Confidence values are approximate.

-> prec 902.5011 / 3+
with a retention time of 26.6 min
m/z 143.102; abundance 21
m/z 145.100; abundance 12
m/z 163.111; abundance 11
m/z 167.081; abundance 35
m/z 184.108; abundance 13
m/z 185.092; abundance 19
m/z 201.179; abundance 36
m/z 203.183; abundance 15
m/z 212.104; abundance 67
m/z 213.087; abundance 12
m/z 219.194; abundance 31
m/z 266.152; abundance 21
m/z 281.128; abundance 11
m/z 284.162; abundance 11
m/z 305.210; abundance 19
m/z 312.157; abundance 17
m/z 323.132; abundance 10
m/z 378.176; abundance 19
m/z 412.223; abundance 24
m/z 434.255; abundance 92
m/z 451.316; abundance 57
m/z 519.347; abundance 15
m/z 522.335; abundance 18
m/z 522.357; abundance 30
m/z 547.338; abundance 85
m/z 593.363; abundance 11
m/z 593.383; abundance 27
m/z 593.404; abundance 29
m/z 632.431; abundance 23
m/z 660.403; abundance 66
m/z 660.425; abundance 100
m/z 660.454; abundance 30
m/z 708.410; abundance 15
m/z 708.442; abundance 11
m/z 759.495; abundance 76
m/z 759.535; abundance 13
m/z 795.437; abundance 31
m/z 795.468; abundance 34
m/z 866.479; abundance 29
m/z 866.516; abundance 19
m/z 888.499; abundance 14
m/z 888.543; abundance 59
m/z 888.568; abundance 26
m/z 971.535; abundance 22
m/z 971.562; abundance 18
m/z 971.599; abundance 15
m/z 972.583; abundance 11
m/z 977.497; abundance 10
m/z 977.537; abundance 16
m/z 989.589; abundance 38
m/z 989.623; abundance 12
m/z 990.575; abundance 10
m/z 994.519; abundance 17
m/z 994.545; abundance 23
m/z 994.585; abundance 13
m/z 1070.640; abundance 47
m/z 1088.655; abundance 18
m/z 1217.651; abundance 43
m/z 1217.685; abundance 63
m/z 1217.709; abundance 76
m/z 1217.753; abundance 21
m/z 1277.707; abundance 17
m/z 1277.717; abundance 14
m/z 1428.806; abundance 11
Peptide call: (itraq8)-ELIVETVEPNPSVQASDAAK(itraq8) - almost certain
Modifications: an iTRAQ 8-plex tag on the N-terminus and an iTRAQ 8-plex tag on K20 | Formula: C104[13C]14H197N29[15N]2O40 | Share of listed intensity explained: 59% | Cleavages seen: 16 of 19 | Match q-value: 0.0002 | Residues the ladder does not order: P9-N10, P11-V13
Explained peaks: 167.081 -> PS-H2O internal, 184.108 -> PN-CO internal, 185.092 -> PS internal, 212.104 -> PN internal, 266.152 -> PSV-H2O internal, 284.162 -> PSV internal, 305.210 -> intact tag, 434.255 -> b1, 451.316 -> y1, 519.347 -> a2, 522.357 -> y2, 547.338 -> b2, 593.383 -> y3, 632.431 -> a3, 660.425 -> b3, 708.410 -> y4, 759.495 -> b4, 795.437 -> y5, 866.479 -> y6, 888.543 -> b5, 971.562 -> b6-H2O, 977.537 -> y7-NH3, 989.589 -> b6, 994.545 -> y7, 1070.640 -> b7-H2O, 1088.655 -> b7, 1217.685 -> b8, 1277.707 -> y10, 1428.806 -> b10

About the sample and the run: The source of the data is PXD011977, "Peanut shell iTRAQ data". This sample is of Arachis hypogaea origin. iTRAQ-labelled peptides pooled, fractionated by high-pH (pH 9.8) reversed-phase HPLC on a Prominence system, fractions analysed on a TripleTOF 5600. Recorded for this sample: run type: fraction series; material: shell; extract: high-pH reversed-phase peptide fraction; itraq channels: mixed treatment conditions. The proteins were cleaved with trypsin. Spectrometer: TripleTOF 5600.